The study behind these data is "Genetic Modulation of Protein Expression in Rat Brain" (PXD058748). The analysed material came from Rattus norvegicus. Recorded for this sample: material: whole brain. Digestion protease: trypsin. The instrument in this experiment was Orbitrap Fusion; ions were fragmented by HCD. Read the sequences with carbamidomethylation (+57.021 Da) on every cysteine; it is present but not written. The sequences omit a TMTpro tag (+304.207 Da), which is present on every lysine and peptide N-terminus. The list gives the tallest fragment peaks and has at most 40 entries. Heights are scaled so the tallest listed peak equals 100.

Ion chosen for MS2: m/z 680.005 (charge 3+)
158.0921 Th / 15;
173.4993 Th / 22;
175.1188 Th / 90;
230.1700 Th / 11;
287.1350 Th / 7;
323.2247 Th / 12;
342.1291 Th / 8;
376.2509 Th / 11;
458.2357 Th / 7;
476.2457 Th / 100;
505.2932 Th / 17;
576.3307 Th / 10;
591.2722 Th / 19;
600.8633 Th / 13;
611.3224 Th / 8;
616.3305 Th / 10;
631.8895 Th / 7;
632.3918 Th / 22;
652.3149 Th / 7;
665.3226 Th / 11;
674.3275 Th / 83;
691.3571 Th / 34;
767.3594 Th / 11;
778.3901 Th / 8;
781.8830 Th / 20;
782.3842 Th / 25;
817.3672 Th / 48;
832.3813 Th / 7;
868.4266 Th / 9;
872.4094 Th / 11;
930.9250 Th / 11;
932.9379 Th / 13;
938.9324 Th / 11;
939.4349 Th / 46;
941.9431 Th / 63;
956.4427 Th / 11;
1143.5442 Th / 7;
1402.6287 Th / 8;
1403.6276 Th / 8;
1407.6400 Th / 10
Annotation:
175.1188 y1
476.2457 y4
591.2722 y5
817.3672 y7
674.3275 y12^2+
767.3594 y14^2+
376.2509 b1
505.2932 b2
576.3307 b3
691.3571 b4
778.3901 b5
611.3224 b9^2+
781.8830 b12^2+
158.0921 y1-NH3
287.1350 y2-NH3
458.2357 y4-H2O
956.4427 y8-NH3
665.3226 y12-H2O^2+
342.1291 internal-PED
782.3842 b12^2+ iso1
Top candidate: AEADSTSVRPEDATER [0.99]
Mods: only the fixed ones | Molecular formula: C76[13C]7H137N23[15N]2O34 | Calculated mass: 2036.9935 Da | Observed mass: 2036.993 Da | Order not shown by the fragments: T6-R9, P10-E11, A13-E15